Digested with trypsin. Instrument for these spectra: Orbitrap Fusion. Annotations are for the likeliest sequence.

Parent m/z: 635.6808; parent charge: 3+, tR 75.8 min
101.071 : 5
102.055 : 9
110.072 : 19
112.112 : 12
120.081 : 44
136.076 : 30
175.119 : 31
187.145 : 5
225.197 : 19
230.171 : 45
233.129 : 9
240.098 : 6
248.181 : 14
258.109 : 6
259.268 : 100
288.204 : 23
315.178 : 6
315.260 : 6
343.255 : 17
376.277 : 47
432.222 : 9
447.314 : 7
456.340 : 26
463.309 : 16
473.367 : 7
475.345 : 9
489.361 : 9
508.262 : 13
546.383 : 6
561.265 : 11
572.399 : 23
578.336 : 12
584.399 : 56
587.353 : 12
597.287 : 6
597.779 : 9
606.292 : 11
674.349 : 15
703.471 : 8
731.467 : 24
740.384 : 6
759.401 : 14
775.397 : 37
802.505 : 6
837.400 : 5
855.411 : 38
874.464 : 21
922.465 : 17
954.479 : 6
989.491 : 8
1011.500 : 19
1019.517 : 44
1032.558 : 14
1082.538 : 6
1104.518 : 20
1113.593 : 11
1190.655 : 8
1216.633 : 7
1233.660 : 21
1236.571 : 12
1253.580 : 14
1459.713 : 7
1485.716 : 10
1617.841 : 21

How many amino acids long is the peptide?
14 amino acid residues.

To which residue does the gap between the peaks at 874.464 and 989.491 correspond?
The distance between the peaks is 115.027, which fits the residue mass of aspartate (D), 115.027.

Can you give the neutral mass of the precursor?
Multiplying (m/z − 1.00728) by 3 gives a neutral mass of 1904.021 Da.

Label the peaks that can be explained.
- y1 +R, 175.119
- y3 +QE, 432.222
- y4 +E, 561.265
- y5 +L, 674.349
- y6 +T, 775.397
- y7 +V, 874.464
- y8 +D, 989.491
- b1 +[TMT6plex]-I, 343.255
- b2 +I, 456.340
- b3 +Q, 584.399
- b4 +F, 731.467
- b5 +A, 802.505
- a1, 315.260
- a4, 703.471
- imm. Q, 101.071
- imm. E, 102.055
- imm. F, 120.081
- whole tag, 230.171

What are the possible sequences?
[TMT6plex]-IIQFANDVTLEQER
Match confidence: 0.99